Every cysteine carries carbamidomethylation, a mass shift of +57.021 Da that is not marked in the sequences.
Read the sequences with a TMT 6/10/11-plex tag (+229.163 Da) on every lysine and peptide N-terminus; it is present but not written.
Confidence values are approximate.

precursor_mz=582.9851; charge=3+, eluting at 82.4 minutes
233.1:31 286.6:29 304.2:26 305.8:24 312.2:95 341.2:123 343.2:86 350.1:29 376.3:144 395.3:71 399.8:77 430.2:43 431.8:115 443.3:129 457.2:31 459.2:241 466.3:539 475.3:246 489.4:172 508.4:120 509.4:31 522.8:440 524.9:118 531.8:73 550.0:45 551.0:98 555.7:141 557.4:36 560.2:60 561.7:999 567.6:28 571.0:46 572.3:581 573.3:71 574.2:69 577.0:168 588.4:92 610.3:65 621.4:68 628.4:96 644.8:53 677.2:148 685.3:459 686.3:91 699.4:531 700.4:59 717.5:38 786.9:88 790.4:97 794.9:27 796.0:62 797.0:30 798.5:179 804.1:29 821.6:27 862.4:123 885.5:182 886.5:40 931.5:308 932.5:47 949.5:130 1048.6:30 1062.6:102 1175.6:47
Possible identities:
1. EAPTAYSLLIM(+15.99)HR (99%)
PTMs: oxidation on M11
Formula: C75[13C]4H128N19[15N]O22S
Theoretical neutral mass: 1745.9337 Da
Cleavages seen: 10 of 12
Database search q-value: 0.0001
Protein: Amidophosphoribosyltransferase (PPAT, Q06203)
Organism: Homo sapiens
Measured neutral mass: 1745.933 Da
Residues whose order the peaks leave open: E1-A2, P3-T4
Ion assignments:
| m/z | ion |
|---|---|
| 286.6 | y4++ |
| 312.2 | y2 |
| 343.2 | y5++ |
| 399.8 | y6++ |
| 430.2 | b2 |
| 431.8 | b6++ |
| 443.3 | y7++ |
| 459.2 | y3 |
| 466.3 | b7-H2O++ |
| 475.3 | b7++ |
| 522.8 | b8-H2O++ |
| 524.9 | y8++ |
| 531.8 | b8++ |
| 560.2 | y9++ |
| 572.3 | y4 |
| 573.3 | y4 isotope |
| 577.0 | prec-H2O+++ |
| 588.4 | b9++ |
| 610.3 | b4-H2O |
| 628.4 | b4 |
| 644.8 | b10++ |
| 685.3 | y5 |
| 686.3 | y5 isotope |
| 699.4 | b5 |
| 700.4 | b5 isotope |
| 786.9 | b12++ |
| 798.5 | y6 |
| 862.4 | b6 |
| 885.5 | y7 |
| 886.5 | y7 isotope |
| 931.5 | b7-H2O |
| 932.5 | b7-H2O isotope |
| 949.5 | b7 |
| 1048.6 | y8 |
| 1062.6 | b8 |
| 1175.6 | b9 |

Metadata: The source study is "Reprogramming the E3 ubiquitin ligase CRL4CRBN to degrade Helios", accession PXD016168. organism=Homo sapiens. Sample conditions: run type: fraction series; strain: Jurkat; material: cells; health: T-cell acute lymphoblastic leukemia cell line; time: 4 hours; tmt channels: vehicle (DMSO) x3, ALV1 1 µM, ALV2 1 µM; fraction: 6. Proteolytic enzyme: trypsin. Which instrument and fragmentation? Orbitrap Fusion Lumos and CID. Fragments were measured at unit resolution, so match them within 0.5 m/z.